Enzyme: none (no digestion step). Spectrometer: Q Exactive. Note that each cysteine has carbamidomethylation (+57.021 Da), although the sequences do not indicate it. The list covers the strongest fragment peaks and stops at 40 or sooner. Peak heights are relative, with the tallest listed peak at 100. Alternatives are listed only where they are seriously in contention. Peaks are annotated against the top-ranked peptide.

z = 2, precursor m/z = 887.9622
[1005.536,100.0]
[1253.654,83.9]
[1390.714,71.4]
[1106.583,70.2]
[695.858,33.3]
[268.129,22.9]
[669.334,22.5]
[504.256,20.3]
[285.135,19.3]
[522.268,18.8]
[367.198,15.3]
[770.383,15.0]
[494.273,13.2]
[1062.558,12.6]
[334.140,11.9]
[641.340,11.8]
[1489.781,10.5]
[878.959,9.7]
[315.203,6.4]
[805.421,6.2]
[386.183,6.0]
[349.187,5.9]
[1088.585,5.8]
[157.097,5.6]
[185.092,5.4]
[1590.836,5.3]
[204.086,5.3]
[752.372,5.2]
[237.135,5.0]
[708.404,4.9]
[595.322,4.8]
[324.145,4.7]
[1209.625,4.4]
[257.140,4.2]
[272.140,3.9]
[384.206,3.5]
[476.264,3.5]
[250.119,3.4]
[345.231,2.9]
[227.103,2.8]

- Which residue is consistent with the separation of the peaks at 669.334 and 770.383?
  They sit 101.049 apart, and that matches threonine (T) (residue mass 101.048).

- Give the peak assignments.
  595.322: y5
708.404: y6
1005.536: y9
1106.583: y10
1253.654: y11
1390.714: y12
695.858: y12^2
1489.781: y13
1590.836: y14
185.092: b2
522.268: b5
669.334: b6
770.383: b7
805.421: b15^2
268.129: b3-H2O
367.198: b4-H2O
504.256: b5-H2O
752.372: b7-H2O
157.097: a2
494.273: a5
641.340: a6
878.959: prec-H2O^2
237.135: internal VH
257.140: internal HF-CO
285.135: internal HF
384.206: internal VHF
386.183: internal HFT

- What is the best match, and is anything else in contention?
  SPTVHFTPAEISRSVF - secure

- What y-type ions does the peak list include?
  y5, y6, y9, y10, y11, y12, y13 and y14.

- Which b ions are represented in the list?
  b2, b5, b6, b7 and b15.

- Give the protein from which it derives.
  Integrin alpha-X (Itgax, Q9QXH4, Mus musculus), residues 623 to 638.

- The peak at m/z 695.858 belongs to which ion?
  m/z 695.858 is due to y12^2, that is, the last 12 residues (HFTPAEISRSVF), charge 2+.